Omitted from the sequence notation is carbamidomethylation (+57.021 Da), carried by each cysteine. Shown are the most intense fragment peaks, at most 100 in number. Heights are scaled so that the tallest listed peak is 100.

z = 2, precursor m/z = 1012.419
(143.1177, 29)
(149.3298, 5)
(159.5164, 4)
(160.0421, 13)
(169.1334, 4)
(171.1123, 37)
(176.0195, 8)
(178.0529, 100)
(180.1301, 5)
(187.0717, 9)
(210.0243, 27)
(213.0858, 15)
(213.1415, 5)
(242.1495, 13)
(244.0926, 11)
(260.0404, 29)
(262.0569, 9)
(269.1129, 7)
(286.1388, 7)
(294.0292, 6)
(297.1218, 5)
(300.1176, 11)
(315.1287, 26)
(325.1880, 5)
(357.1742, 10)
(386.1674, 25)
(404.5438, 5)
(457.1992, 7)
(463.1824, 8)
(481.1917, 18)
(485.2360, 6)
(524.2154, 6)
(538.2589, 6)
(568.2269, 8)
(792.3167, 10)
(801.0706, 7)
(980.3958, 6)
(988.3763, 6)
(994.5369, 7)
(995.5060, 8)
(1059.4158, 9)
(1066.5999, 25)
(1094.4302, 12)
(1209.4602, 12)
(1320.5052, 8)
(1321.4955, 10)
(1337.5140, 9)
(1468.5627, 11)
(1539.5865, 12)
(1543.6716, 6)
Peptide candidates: {"AVADQAMQDNSTHSSPDSY": 0.99}
Formula: C81H122N24O35S
Calculated monoisotopic mass: 2022.8225 Da
Cleavages seen: 13 of 18
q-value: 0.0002
From protein: Unconventional myosin-Vb (Myo5b, P21271)
Termini: one end was not made by the enzyme
Order taken from the database: A1-V2, S11-T12, H13-S14, P16-D17, S18-Y19
Annotated peaks:
y2	269.1129
y4	481.1917
y5	568.2269
y7	792.3167
y9	980.3958
y10	1094.4302
y11	1209.4602
y12	1337.5140
y13	1468.5627
y14	1539.5865
b2	171.1123
b3	242.1495
b4	357.1742
b5	485.2360
y4-H2O	463.1824
y12-NH3	1320.5052
b6-H2O	538.2589
a2	143.1177
int(VAD)	286.1388
int(SPD)	300.1176
int(ADQ)	315.1287
int(ADQA)	386.1674

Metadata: Species of origin: Mus musculus. Experimental condition: strain: C57BL/6J; material: testis; time: 8 weeks of age; extract: calmodulin immunoprecipitation eluate. The enzyme used for digestion was trypsin. Instrument = Q Exactive HF. Fragments with a clear isotope pattern were recalculated as singly charged ions.